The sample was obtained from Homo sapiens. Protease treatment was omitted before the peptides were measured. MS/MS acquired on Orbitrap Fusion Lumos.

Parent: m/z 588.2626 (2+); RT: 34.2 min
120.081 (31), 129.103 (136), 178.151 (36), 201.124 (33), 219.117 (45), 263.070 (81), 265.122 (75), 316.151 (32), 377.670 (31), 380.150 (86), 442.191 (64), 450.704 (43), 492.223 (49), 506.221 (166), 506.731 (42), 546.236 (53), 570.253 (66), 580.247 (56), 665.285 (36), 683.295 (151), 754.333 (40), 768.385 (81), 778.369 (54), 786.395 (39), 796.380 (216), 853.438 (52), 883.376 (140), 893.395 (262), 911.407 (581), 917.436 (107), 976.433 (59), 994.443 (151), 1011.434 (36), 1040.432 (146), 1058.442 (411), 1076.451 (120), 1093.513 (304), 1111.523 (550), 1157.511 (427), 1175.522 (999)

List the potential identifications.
{"EEMRHIDM(ox)V": "99%"}

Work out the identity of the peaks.
ion	m/z
y(2)-CH4SO	201.12
y(2)	265.12
y(3)-CH4SO	316.15
y(3)	380.15
y(7)-NH3++	450.70
b(4)	546.24
b(5)-H2O	665.29
b(5)	683.30
y(6)-H2O	768.39
b(6)-H2O	778.37
y(6)	786.40
b(6)	796.38
y(7)-CH4SO	853.44
b(7)-H2O	893.40
b(7)	911.41
y(7)	917.44
b(8)-CH4SO	994.44
b(8)-H2O	1040.43
b(8)	1058.44
precursor	1175.52

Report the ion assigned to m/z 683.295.
m/z 683.295 is b(5): the first 5 residues (EEMRH), charge 1+.